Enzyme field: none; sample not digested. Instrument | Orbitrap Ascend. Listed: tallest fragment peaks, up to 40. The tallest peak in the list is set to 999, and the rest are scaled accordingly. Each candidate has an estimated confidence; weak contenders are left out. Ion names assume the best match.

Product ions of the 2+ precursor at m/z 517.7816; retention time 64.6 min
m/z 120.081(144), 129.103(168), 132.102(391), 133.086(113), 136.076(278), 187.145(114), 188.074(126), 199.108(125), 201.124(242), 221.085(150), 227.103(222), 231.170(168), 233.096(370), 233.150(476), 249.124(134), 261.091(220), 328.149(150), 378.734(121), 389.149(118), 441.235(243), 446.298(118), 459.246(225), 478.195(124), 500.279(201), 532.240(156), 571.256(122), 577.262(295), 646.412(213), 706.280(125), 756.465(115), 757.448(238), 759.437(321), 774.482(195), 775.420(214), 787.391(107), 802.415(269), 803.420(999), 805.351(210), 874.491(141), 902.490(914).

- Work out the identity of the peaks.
  132.10 y1, 233.10 a2, 757.45 y7-NH3, 261.09 b2, 646.41 y6, 231.17 y2, 571.26 b5-H2O, 378.73 y7-H2O^2+, 389.15 b3, 446.30 y4, 756.47 y7-H2O

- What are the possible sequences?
  1) MEQSIKSVL (0.99)

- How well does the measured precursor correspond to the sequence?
  Calculated m/z: 517.7812; error: +0.8 ppm.